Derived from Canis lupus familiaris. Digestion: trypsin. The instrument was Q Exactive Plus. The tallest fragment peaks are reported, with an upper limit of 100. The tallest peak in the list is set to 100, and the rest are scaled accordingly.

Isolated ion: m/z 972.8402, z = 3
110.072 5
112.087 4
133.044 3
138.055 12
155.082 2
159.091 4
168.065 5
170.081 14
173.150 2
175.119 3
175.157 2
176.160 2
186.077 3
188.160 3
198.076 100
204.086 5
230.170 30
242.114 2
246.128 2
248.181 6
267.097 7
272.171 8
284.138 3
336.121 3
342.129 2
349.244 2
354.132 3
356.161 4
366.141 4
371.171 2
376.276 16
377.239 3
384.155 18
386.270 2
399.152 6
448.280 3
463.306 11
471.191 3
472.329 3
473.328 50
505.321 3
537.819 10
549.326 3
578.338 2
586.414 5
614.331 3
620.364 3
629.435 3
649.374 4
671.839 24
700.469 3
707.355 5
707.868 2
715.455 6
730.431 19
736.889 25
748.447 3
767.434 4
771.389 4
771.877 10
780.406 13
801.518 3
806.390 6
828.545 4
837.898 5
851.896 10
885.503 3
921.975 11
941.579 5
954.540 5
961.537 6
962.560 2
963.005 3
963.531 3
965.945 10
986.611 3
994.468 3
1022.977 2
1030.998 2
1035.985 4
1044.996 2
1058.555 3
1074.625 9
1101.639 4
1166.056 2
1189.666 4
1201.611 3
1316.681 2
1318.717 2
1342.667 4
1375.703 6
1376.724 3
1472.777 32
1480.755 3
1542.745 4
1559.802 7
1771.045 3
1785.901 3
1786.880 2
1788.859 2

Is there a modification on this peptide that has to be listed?
Yes - a TMT 6/10/11-plex tag on the N-terminus, a TMT 6/10/11-plex tag on K1, carbamidomethylation on C2, carbamidomethylation on C10 and a TMT 6/10/11-plex tag on K19.

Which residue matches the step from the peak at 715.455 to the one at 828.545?
Taking the difference yields 113.090, in agreement with leucine or isoleucine (L/I), residue mass 113.084.

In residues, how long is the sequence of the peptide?
The peptide is 19 residues long.

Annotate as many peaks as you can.
* 376.276 = y1 +K[TMT6plex]
* 473.328 = y2 +P
* 586.414 = y3 +I
* 715.455 = y4 +E
* 828.545 = y5 +I
* 986.611 = y7 +GT
* 1101.639 = y8 +D
* 614.331 = b6^2
* 1342.667 = b7 +D
* 671.839 = b7^2
* 707.355 = b8^2 +A
* 1542.745 = b9 +E
* 771.877 = b9^2
* 851.896 = b10^2 +C[Carbamidomethyl]
* 965.945 = b12^2 +ID
* 994.468 = b13^2 +G
* 1044.996 = b14^2 +T
* 1166.056 = b16^2 +IE
* 730.431 = b2-NH3
* 1035.985 = b14-H2O^2
* 133.044 = imm(C(cam))
* 230.170 = cleaved tag

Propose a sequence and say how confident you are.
{"[TMT6plex]-K[TMT6plex]C[Carbamidomethyl]SYTEDAEC[Carbamidomethyl]IDGTIEIPK[TMT6plex]": "99%"}

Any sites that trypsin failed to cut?
Yes: after K1 (1 in all).

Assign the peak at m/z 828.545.
The peak at m/z 828.545 comes from y5, that is, the last 5 residues (IEIPK), charge 1+.

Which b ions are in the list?
b6, b7, b8, b9, b10, b12, b13, b14 and b16.